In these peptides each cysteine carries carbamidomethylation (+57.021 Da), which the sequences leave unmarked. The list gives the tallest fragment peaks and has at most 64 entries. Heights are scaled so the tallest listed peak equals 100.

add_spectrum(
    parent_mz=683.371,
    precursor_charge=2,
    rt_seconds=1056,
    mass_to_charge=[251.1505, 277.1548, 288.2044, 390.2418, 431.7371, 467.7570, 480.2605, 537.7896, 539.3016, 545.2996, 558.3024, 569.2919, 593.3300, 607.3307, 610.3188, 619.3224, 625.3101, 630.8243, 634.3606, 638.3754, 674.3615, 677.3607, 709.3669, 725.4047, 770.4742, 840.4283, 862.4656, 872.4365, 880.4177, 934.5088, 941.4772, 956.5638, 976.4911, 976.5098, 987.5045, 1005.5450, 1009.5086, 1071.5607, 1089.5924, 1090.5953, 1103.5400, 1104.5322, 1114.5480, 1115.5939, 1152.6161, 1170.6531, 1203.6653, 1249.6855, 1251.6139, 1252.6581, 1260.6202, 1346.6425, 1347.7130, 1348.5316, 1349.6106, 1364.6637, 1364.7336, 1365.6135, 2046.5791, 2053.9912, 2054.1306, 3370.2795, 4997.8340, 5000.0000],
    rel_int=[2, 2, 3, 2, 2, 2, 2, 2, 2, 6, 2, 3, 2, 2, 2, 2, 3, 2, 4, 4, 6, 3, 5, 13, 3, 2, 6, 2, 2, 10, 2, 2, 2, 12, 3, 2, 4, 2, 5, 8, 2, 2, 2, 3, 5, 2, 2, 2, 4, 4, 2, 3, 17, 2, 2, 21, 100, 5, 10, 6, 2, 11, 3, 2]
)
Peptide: YIINHSVNHLR, 0.90 / YILNHSVNHLR, 0.10
Leucine and isoleucine cannot be told apart here.
Modifications: none | Elemental formula: C61H96N20O16 | Theoretical neutral mass: 1364.7313 Da | Intensity explained: 19% | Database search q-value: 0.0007 | Observed mass: 1364.727 Da | Residues whose order the peaks leave open: Y1-I2, L10-R11
Peak annotations for the leading candidate: 725.4047 -> y6, 976.5098 -> y8, 862.4656 -> y7, 674.3615 -> parent-H2O++, 545.2996 -> y9++, 1089.5924 -> y9, 638.3754 -> y5, 288.2044 -> y2, 431.7371 -> y7++, 539.3016 -> y4, 593.3300 -> y10-NH3++, 941.4772 -> b8, 277.1548 -> b2, 390.2418 -> b3

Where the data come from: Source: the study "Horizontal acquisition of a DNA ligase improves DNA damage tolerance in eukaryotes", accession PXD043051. Sample organism: Adineta vaga. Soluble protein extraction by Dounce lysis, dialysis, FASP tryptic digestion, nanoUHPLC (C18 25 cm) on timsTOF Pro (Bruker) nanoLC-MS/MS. Sample details: material: whole animal soluble protein extract. The enzyme used for digestion was trypsin. Spectra from timsTOF Pro.